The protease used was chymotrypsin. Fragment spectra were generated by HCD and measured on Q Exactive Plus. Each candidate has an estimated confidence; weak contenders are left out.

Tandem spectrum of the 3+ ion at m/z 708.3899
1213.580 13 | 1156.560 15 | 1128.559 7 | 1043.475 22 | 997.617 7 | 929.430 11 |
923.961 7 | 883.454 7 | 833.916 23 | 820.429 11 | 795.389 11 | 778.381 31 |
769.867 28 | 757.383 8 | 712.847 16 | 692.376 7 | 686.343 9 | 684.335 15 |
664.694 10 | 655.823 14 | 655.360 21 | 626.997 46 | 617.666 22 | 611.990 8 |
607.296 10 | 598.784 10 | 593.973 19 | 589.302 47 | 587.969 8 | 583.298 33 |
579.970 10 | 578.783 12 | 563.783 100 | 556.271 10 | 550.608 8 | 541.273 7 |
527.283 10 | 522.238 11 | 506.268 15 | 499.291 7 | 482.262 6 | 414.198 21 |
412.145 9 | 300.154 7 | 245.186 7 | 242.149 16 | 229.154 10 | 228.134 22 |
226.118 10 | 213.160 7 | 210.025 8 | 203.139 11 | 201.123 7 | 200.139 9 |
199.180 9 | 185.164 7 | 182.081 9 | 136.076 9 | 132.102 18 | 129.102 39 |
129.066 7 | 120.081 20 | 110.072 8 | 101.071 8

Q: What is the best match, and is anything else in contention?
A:
1. RITRPGNTDDPSGGNKVLLL, 0.99

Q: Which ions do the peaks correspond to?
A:
mz,ion
132.102,y1
245.186,y2
506.268,b9(2+)
541.273,internal PSGGNK
563.783,b10(2+)
655.823,b12(2+)
684.335,b13(2+)
712.847,b14(2+)
769.867,b15(2+)
833.916,b16(2+)
883.454,b17(2+)

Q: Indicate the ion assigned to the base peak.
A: The peak at m/z 563.783 is the ion b10(2+), which here means the first 10 residues (RITRPGNTDD), charge 2+.

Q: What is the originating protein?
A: Heterogeneous nuclear ribonucleoprotein L-like (HNRNPLL, Q8WVV9), residues 152 to 171.

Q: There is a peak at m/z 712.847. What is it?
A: The signal at m/z 712.847 is annotated b14(2+): the first 14 residues (RITRPGNTDDPSGG), charge 2+.